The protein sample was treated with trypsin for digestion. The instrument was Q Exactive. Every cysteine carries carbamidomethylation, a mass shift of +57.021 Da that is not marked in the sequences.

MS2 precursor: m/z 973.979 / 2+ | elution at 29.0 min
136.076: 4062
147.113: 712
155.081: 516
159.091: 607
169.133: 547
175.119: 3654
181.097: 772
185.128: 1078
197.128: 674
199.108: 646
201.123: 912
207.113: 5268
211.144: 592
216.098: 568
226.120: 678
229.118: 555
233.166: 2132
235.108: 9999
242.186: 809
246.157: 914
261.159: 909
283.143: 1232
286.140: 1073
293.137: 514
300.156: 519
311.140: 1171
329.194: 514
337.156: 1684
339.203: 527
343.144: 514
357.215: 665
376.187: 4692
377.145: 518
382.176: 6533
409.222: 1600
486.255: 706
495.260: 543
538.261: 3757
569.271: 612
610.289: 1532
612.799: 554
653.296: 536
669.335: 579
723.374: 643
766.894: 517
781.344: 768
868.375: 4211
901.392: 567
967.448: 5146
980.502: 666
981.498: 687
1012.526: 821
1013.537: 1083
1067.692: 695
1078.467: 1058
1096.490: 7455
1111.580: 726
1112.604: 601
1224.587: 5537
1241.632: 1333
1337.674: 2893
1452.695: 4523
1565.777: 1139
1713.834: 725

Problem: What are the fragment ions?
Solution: immonium Y (136.076) | y1+ (175.119) | int(ID-CO) (201.123) | a2+ (207.113) | int(SQ) (216.098) | int(ID) (229.118) | int(FI-CO) (233.166) | b2+ (235.108) | int(LK) (242.186) | y2+ (246.157) | int(FI) (261.159) | int(YF-CO) (283.143) | int(YF) (311.140) | int(DLK) (357.215) | int(FID) (376.187) | b3+ (382.176) | y3+ (409.222) | int(DLKE) (486.255) | b4+ (495.260) | y4+ (538.261) | b5+ (610.289) | y10++ (612.799) | y5+ (653.296) | y11++ (669.335) | b6+ (723.374) | y6+ (781.344) | y7+ (868.375) | y8+ (967.448) | b8+ (980.502) | b8+ isotope (981.498) | y9-H2O+ (1078.467) | y9+ (1096.490) | y10+ (1224.587) | y11+ (1337.674) | y12+ (1452.695) | y13+ (1565.777)

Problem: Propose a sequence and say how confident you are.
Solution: AYFIDLKEVSQDEYAR
Confidence in the match: 0.99

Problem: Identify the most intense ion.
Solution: It is b2+ at m/z 235.108: the first 2 residues (AY), charge 1+.

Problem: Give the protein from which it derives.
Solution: Sulfatase-modifying factor enzyme-like domain-containing protein (NITMOv2_3647, A0A0K2GGS3), residues 101 to 116.